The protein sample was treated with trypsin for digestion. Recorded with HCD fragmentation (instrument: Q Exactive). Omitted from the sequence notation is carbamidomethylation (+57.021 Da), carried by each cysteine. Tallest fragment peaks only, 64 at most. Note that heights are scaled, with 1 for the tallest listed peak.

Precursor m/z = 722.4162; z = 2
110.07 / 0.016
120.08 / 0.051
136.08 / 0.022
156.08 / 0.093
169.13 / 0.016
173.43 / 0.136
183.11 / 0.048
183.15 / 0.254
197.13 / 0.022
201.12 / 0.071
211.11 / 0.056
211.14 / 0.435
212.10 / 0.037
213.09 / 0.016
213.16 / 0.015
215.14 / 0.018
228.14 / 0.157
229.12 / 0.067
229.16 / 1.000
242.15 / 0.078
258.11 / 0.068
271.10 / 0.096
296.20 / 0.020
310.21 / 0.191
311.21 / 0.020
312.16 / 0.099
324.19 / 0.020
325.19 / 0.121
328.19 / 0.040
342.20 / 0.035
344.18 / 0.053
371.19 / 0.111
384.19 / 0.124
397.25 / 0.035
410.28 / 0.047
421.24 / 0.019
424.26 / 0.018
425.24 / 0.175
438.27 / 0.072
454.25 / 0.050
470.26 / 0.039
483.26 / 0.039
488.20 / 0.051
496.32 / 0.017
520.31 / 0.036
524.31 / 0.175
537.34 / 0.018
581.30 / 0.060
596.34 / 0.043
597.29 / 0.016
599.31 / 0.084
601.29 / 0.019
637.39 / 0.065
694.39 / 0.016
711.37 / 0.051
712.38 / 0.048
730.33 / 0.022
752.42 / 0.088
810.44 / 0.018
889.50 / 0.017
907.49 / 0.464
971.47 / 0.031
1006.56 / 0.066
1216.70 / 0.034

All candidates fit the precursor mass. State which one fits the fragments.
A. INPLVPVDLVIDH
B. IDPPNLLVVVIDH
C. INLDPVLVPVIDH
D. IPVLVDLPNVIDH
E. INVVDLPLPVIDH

A fits best. Number of matched b and y ions: 15 for A, 5 for B, 6 for C, 8 for D and 6 for E.

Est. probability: 0.99
Peak identities: y8+ at 907.49, internal PLV at 310.21, internal PVDLV at 524.31, internal PVDL at 425.24, b2+ at 228.14, y3+ at 384.19, b3+ at 325.19, internal PVD at 312.16, y2+ at 271.10, y1+ at 156.08, b4+ at 438.27, y9+ at 1006.56, b2-NH3+ at 211.11, y6+ at 711.37, y8++ at 454.25, a4+ at 410.28, y5+ at 596.34, internal VDL at 328.19, y4+ at 483.26, b5-NH3+ at 520.31, y11+ at 1216.70, internal VPV at 296.20, b4-NH3+ at 421.24, b5+ at 537.34, internal NPLV at 424.26, y7+ at 810.44, immonium H at 110.07